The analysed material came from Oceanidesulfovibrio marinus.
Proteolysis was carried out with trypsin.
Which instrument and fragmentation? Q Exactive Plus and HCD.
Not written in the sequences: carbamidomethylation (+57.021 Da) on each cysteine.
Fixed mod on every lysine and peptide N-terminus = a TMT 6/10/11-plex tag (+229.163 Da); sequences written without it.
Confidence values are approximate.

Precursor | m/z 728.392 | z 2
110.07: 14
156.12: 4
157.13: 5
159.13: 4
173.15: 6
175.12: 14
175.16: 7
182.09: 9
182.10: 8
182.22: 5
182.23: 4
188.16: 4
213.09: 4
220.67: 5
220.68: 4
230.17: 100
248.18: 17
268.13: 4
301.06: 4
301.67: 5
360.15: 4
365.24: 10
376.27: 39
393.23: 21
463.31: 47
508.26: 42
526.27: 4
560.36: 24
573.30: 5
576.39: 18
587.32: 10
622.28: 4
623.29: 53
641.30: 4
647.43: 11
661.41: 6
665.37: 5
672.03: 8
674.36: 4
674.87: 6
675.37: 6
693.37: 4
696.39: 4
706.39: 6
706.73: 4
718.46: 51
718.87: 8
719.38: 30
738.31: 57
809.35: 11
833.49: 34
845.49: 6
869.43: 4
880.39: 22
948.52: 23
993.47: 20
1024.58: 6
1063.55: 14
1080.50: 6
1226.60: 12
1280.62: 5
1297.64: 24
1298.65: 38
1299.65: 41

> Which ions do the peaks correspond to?
376.27 y1, 463.31 y2, 576.39 y3, 647.43 y4, 718.46 y5, 833.49 y6, 948.52 y7, 1063.55 y8, 393.23 b1, 508.26 b2, 623.29 b3, 738.31 b4, 809.35 b5, 880.39 b6, 993.47 b7, 1080.50 b8, 365.24 a1, 719.38 parent-H2O(2+), 230.17 tag ion

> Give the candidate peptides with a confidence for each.
YDDDAAISK
Est. probability: 99%

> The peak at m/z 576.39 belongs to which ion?
The ion y3 accounts for m/z 576.39: the last 3 residues (ISK), charge 1+.

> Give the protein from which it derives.
Nicotinate phosphoribosyltransferase (DQK91_17175, A0A6P1ZCP4), residues 151 to 159.

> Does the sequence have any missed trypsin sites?
Missed sites: 0.

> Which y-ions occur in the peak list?
y1, y2, y3, y4, y5, y6, y7 and y8.